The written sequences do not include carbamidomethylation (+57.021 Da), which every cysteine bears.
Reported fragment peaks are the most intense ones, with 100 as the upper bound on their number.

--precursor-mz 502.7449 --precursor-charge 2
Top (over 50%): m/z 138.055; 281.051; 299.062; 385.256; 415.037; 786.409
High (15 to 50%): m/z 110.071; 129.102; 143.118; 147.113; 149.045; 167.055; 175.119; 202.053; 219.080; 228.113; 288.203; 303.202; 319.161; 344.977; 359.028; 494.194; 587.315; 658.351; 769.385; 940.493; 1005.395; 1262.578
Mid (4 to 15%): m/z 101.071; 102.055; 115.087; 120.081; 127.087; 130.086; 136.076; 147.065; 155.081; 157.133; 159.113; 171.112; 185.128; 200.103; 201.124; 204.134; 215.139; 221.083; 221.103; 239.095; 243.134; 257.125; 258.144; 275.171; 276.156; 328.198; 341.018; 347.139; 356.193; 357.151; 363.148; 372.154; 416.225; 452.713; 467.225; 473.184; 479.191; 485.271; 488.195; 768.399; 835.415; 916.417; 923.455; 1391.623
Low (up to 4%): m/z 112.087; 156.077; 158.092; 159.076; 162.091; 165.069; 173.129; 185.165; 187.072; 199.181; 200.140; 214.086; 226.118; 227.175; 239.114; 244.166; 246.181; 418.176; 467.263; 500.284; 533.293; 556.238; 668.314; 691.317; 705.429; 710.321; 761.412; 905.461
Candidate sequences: {"AM(ox)QASDPLR": "near certain, 99%"}
Modifications: oxidation on M2
Calculated mass: 1003.4757 Da
Precursor error: -0.4 ppm
Explained intensity: 26%
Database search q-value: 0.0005
Measured neutral mass: 1003.475 Da
Stretches of unproven order: none
Fragment annotation: 175.119 y1, 288.203 y2, 385.256 y3, 500.284 y4, 587.315 y5, 658.351 y6, 786.409 y7, 467.225 y8²⁺, 219.080 b2, 347.139 b3, 418.176 b4, 158.092 y1-NH3, 768.399 y7-H2O, 769.385 y7-NH3, 916.417 y8-NH3, 155.081 b2-CH4SO, 556.238 b6-CH4SO, 101.071 imm(Q), 112.087 imm(R-NH3)

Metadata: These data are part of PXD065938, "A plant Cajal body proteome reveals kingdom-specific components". This one is from Nicotiana benthamiana. The study isolates plant Cajal bodies from Nicotiana benthamiana leaves by fluorescence-activated nuclei and particle sorting of coilin-GFP-labelled particles and profiles them by label-free proteomics against nuclear input and negative-control samples. TurboID proximity labelling with Cajal body proteins as baits, against free TurboID, complements the isolated proteome. The deposited runs are search-engine peak list partitions, each pooling spectra from all samples of one experiment. Proteins were subjected to digestion with trypsin. Fragment m/z values are singly charged equivalents where a charge could be assigned, and as recorded otherwise.